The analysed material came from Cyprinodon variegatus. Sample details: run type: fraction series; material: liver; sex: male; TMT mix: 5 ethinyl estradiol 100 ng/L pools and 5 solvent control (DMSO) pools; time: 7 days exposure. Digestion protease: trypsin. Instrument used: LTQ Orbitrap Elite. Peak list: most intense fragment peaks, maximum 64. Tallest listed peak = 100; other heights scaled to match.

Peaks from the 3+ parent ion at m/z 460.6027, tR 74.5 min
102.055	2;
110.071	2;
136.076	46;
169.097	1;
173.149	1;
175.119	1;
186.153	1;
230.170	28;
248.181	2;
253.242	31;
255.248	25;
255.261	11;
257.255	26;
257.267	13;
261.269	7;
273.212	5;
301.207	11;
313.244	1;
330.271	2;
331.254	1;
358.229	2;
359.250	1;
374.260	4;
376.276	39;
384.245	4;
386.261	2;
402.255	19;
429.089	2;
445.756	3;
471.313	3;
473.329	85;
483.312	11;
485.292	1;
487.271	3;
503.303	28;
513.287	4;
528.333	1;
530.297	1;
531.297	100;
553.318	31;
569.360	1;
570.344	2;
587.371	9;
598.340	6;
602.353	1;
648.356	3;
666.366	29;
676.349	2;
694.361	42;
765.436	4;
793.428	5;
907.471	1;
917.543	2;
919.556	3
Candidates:
1. (tmt)-ATEYVNPK(tmt) (99%)
Mods: a TMT 6/10/11-plex tag on the N-terminus and a TMT 6/10/11-plex tag on K8
Molecular formula: C57[13C]8H104N12[15N]2O18
Monoisotopic mass: 1378.7862 Da
Explained intensity: 70%
Backbone bonds with an ion: 7 of 7
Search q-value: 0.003
Peptide ends: one end was not made by the enzyme
Marked peaks: 531.297 = b3, 473.329 = y2, 136.076 = immonium Y, 694.361 = b4, 376.276 = y1, 666.366 = a4, 503.303 = a3, 230.170 = tag ion, 402.255 = b2, 301.207 = b1, 587.371 = y3, 793.428 = b5, 273.212 = a1, 374.260 = a2, 513.287 = b3-H2O, 384.245 = b2-H2O, 765.436 = a5, 102.055 = immonium E, 570.344 = y3-NH3, 676.349 = b4-H2O, 907.471 = b6, 569.360 = y3-H2O, 359.250 = y1-NH3